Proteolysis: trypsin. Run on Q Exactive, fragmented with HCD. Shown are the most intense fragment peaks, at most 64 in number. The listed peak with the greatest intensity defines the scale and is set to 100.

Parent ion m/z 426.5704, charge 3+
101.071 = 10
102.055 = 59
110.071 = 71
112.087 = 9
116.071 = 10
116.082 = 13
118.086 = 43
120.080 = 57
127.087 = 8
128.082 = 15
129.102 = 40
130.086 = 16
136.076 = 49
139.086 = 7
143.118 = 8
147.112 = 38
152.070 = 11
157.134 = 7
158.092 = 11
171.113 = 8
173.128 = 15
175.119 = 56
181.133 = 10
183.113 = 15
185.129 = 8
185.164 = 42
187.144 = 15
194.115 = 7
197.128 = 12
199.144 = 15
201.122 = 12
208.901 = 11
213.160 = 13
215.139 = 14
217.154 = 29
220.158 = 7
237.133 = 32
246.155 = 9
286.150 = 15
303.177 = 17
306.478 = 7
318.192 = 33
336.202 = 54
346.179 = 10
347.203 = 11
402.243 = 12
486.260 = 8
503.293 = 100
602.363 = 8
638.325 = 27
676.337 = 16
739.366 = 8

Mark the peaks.
175.119 (y1) | 303.177 (y2) | 402.243 (y3) | 503.293 (y4) | 602.363 (y5) | 237.133 (b2) | 336.202 (b3) | 676.337 (b6) | 158.092 (y1-NH3) | 286.150 (y2-NH3) | 486.260 (y4-NH3) | 318.192 (b3-H2O) | 101.071 (Imm-Q) | 102.055 (Imm-E) | 110.071 (Imm-H) | 112.087 (Imm-R-NH3)

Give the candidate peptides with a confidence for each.
HVVPNEVTVQR [99%]